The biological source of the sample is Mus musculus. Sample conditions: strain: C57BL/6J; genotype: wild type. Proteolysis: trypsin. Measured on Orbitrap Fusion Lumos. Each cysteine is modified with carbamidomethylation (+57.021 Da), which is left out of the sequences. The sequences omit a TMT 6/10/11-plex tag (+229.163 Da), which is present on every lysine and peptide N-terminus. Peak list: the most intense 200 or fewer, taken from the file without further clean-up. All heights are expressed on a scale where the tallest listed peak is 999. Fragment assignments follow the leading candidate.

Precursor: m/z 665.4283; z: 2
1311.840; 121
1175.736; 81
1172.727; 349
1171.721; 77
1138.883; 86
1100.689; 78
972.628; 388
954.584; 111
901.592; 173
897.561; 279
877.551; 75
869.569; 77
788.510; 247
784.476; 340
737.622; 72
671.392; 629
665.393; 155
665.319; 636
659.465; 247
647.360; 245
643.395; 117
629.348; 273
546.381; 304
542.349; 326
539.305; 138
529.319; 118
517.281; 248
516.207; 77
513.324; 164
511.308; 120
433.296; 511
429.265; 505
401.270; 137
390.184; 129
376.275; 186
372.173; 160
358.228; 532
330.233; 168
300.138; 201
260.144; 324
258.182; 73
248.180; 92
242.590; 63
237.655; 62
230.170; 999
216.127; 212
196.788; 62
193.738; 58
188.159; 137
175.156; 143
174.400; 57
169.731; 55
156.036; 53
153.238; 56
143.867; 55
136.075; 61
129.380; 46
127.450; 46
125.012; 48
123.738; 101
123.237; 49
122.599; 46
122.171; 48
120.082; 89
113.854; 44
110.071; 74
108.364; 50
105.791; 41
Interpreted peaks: 376.275 y(1)+; 433.296 y(2)+; 546.381 y(3)+; 659.465 y(4)+; 330.233 y(4)++; 788.510 y(5)+; 901.592 y(6)+; 972.628 y(7)+; 358.228 b(1)+; 429.265 b(2)+; 542.349 b(3)+; 671.392 b(4)+; 784.476 b(5)+; 897.561 b(6)+; 954.584 b(7)+; 401.270 a(2)+; 643.395 a(4)+; 869.569 a(6)+; 230.170 tag ion
Best match: QALELLGK (confidence 0.99)
Mods: only the fixed ones
Molecular formula: C55[13C]8H110N12[15N]2O16
Precursor mass error: -1.0 ppm
Explained intensity: 52%
Bond coverage: 7 of 7
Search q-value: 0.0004
Source protein: Phosphatidylinositol 3-kinase catalytic subunit type 3 (Pik3c3, Q6PF93)
Location: 347-354
Residues whose order the peaks leave open: none